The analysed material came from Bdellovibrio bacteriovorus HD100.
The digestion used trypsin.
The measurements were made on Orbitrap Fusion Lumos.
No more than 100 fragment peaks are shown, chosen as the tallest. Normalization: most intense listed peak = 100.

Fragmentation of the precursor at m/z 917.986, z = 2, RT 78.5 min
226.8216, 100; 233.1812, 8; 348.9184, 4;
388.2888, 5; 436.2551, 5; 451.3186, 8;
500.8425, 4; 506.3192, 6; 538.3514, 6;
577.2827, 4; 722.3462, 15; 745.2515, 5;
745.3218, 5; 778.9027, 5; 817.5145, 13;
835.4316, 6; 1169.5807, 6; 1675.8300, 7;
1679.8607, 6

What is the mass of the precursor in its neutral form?
1833.957 Da, found by subtracting 1.00728 from the m/z and multiplying the difference by 2.

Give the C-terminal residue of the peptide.
K (lysine).

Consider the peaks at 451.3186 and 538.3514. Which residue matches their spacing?
The gap equals 87.0328 and corresponds to serine (S), which has a residue mass of 87.0320.

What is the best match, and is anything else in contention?
(+304.21)-MNGDIWFESK(+304.21) (99%)

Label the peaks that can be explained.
{"b4": 722.35, "y1": 451.32, "y2": 538.35, "b5": 835.43, "b1": 436.26}

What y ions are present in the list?
y1 and y2.